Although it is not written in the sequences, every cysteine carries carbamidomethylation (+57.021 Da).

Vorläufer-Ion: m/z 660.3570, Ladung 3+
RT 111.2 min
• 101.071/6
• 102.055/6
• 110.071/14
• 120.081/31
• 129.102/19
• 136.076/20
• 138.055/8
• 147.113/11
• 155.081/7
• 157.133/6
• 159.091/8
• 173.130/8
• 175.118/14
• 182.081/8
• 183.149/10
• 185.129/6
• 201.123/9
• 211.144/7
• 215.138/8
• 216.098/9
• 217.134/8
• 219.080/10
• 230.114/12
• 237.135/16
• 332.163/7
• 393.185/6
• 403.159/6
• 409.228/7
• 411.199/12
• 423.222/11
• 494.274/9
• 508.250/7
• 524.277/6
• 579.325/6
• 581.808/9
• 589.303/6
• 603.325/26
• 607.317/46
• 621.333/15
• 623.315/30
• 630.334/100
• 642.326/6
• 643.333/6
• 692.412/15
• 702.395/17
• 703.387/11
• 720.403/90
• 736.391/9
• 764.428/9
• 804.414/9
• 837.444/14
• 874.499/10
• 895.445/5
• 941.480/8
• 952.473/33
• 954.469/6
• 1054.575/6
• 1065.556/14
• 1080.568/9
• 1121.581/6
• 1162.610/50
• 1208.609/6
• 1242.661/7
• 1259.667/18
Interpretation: VHSSPVLPPLDTLETFAR
Assignment confidence: very high
Could also be: none
Modified residues: none
Formula: C90H143N23O27
Calculated monoisotopic mass: 1978.0524 Da
Precursor mass error: -1.6 ppm
Bonds covered: 13 of 17
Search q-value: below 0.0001
Order not shown by the fragments: V1-H2, T15-A17
Labelled peaks:
102.055: imm E
110.071: imm H
120.081: imm F
175.118: y1
183.149: int(LP-CO)
211.144: int(LP)
215.138: int(TL)
237.135: b2
393.185: b4-H2O
409.228: b8(2+)
411.199: b4
423.222: int(PPLD)
494.274: y4
508.250: b5
524.277: y9-H2O(2+)
579.325: a6
581.808: y10(2+)
589.303: b6-H2O
607.317: b6
621.333: y11-H2O(2+)
623.315: y5
630.334: y11(2+)
692.412: a7
702.395: b7-H2O
720.403: b7
736.391: y6
837.444: y7
952.473: y8
1065.556: y9
1162.610: y10
1259.667: y11

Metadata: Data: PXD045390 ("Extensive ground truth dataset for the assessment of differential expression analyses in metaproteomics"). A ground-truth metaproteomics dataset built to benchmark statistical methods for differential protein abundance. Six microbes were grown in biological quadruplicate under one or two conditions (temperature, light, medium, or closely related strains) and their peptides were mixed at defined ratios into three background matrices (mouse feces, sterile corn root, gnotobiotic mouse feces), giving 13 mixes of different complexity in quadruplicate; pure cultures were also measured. The protein sample was treated with trypsin for digestion. The peptide ions were fragmented by HCD; the mass spectrometer was Orbitrap Exploris 480.